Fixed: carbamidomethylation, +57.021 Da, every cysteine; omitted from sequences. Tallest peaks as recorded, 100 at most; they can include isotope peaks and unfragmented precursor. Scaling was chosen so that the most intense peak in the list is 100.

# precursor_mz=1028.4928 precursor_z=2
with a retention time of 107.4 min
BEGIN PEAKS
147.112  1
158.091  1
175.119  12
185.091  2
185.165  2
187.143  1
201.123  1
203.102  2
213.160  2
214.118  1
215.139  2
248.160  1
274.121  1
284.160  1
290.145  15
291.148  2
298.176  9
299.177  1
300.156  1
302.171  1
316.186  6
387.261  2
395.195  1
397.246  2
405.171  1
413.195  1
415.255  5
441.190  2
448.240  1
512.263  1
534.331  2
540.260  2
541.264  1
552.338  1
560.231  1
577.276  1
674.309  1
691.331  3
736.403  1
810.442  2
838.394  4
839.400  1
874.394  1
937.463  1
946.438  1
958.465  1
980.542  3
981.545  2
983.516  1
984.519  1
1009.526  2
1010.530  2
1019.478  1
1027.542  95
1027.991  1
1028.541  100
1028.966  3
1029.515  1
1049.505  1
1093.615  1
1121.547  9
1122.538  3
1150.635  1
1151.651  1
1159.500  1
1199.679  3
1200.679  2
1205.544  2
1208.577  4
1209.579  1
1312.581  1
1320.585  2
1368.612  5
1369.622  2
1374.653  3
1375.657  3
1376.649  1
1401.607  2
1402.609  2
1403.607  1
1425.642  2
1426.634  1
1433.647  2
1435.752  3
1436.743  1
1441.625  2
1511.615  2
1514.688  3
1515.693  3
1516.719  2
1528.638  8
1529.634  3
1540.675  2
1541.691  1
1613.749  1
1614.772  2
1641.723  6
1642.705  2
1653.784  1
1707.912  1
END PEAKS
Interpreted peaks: 147.11 is y1 +K, 248.16 is y2 +T, 448.24 is y4 +AE, 577.28 is y5 +E, 691.33 is y6 +N, 838.39 is y7 +F, 937.46 is y8 +V, 1121.55 is y10 +PS, 1208.58 is y11 +S, 1368.61 is y12 +C, 1528.64 is y13 +C, 1641.72 is y14 +I, 203.10 is b2 +TT, 316.19 is b3 +I, 415.26 is b4 +V, 1511.62 is y13-NH3, 185.09 is b2-H2O, 298.18 is b3-H2O, 397.25 is b4-H2O, 387.26 is a4, 1019.48 is precursor-H2O^2, 284.16 is int. PSV, 674.31 is int. PSVFNE, 299.18 is b3-H2O+i, 839.40 is y7+i, 1209.58 is y11+i, 1369.62 is y12+i, 1529.63 is y13+i
Proposed sequence: TTIVICCSPSVFNEAETK (99%)
Mods: only the fixed ones | Precursor mass error: +2.8 ppm | Matched intensity: 20% | Bonds covered: 14 of 17 | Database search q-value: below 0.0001 | Precursor neutral mass: 2054.971 Da

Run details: Sample species: Mus musculus. Conditions of this sample: genotype: wild type. Digestion enzyme: trypsin. Fragmentation by HCD; spectra measured on Q Exactive Plus.